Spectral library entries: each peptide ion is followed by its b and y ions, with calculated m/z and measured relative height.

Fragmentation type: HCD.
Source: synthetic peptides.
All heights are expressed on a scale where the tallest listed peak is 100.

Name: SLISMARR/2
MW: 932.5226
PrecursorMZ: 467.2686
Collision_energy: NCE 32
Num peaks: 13
175.119 94 y1
201.123 100 b2
267.152 6 y4(2+)
310.668 15 y5(2+)
314.207 11 b3
367.211 61 y6(2+)
401.239 4 b4
402.257 8 y3
423.753 18 y7(2+)
533.298 11 y4
620.330 55 y5
733.414 28 y6
759.418 26 b7

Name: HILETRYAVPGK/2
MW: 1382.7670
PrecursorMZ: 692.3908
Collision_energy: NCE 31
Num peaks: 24
147.113 13 y1
204.134 11 y2
251.150 51 b2
301.187 100 y3
364.234 4 b3
400.255 4 y4
457.248 2 b7(2+)
492.767 10 b8(2+)
493.277 6 b4
542.301 17 b9(2+)
567.319 2 y10(2+)
590.827 3 b10(2+)
619.338 3 b11(2+)
623.861 5 y11(2+)
750.426 2 b6
790.457 2 y7
891.505 12 y8
913.489 2 b7
984.526 11 b8
1020.547 12 y9
1083.595 76 b9
1133.631 77 y10
1237.669 3 b11
1246.715 14 y11

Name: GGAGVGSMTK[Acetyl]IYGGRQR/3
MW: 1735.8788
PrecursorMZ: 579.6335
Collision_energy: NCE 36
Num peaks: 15
115.050 1 b2
175.119 6 y1
186.087 5 b3
243.109 10 b4
342.177 1 b5
425.238 1 y7(2+)
510.291 1 y8(2+)
560.815 7 y9(2+)
626.335 7 y10(2+)
669.851 11 y11(2+)
698.362 100 y12(2+)
736.385 2 y6
747.896 15 y13(2+)
776.407 21 y14(2+)
811.925 3 y15(2+)

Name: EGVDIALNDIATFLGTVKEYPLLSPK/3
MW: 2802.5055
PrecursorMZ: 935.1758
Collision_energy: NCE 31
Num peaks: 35
147.113 25 y1
187.071 46 b2
244.166 100 y2
286.140 20 b3
331.198 64 y3
401.167 69 b4
444.282 13 y4
514.251 11 b5
537.813 5 y9(2+)
587.348 3 y10(2+)
654.419 44 y6
666.382 11 y12(2+)
698.372 7 b7
722.924 9 y13(2+)
796.458 17 y14(2+)
812.415 5 b8
817.482 18 y7
846.982 22 y15(2+)
882.501 37 y16(2+)
939.043 30 y17(2+)
946.524 22 y8
996.556 23 y18(2+)
1053.578 46 y19(2+)
1074.619 32 y9
1110.120 45 y20(2+)
1145.638 63 y21(2+)
1173.688 18 y10
1202.180 9 y22(2+)
1259.694 16 y23(2+)
1274.735 15 y11
1331.757 56 y12
1444.841 26 y13
1591.909 14 y14
1692.957 17 y15
1763.994 13 y16

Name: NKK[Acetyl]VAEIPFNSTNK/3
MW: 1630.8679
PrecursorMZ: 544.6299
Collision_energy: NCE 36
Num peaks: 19
147.113 5 y1
243.145 10 b2
256.663 2 b4(2+)
261.156 11 y2
292.182 4 b5(2+)
356.703 5 b6(2+)
362.203 9 y3
404.203 45 y7(2+)
413.251 18 b3
449.235 16 y4
512.319 19 b4
563.278 35 y5
583.356 17 b5
695.372 6 y12(2+)
710.347 44 y6
712.399 49 b6
807.400 100 y7
825.483 11 b7
920.484 3 y8

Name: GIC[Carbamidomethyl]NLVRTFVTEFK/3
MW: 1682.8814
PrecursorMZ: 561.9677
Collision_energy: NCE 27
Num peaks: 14
147.113 2 y1
171.113 7 b2
294.181 7 y2
331.143 3 b3
457.747 1 b8(2+)
514.282 5 y8(2+)
524.271 4 y4
563.816 9 y9(2+)
620.358 5 y10(2+)
623.340 7 y5
677.380 20 y11(2+)
757.395 100 y12(2+)
770.408 1 y6
871.456 2 y7

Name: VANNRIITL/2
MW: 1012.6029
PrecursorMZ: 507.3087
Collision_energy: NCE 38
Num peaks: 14
132.102 38 y1
171.113 33 b2
233.150 78 y2
278.154 22 b5(2+)
285.156 3 b3
334.696 3 b6(2+)
555.300 100 b5
615.419 5 y5
668.384 73 b6
729.462 20 y6
781.468 42 b7
843.505 89 y7
882.516 11 b8
914.542 88 y8

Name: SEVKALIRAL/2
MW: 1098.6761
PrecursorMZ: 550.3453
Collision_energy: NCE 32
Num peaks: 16
217.082 50 b2
316.150 6 b3
359.240 6 y3
392.774 24 y7(2+)
442.308 20 y8(2+)
444.245 1 b4
449.279 5 b8(2+)
472.324 15 y4
484.798 2 b9(2+)
506.829 2 y9(2+)
515.282 8 b5
585.408 31 y5
628.366 3 b6
656.445 100 y6
784.540 48 y7
883.609 16 y8

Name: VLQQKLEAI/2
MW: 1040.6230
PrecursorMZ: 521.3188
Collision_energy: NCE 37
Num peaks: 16
132.102 100 y1
203.139 53 y2
213.160 52 b2
332.182 6 y3
341.218 21 b3
415.243 2 y7(2+)
445.266 6 y4
469.277 10 b4
573.361 45 y5
597.372 5 b5
701.419 21 y6
710.456 13 b6
829.478 14 y7
839.499 12 b7
910.536 4 b8
942.562 4 y8

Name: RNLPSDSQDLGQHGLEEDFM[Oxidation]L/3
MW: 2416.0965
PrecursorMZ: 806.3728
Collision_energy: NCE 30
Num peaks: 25
132.102 7 y1
271.151 2 b2
279.137 33 y2
342.177 2 b6(2+)
384.235 16 b3
385.693 2 b7(2+)
426.206 4 y3
507.236 7 b9(2+)
568.320 4 b5
683.347 26 b6
724.847 13 b13(2+)
753.358 19 b14(2+)
770.379 8 b7
809.900 18 b15(2+)
874.422 28 b16(2+)
898.438 5 b8
938.943 15 b17(2+)
996.456 100 b18(2+)
1013.465 25 b9
1069.990 32 b19(2+)
1126.549 5 b10
1143.508 3 b20(2+)
1183.570 4 b11
1311.629 11 b12
1448.688 4 b13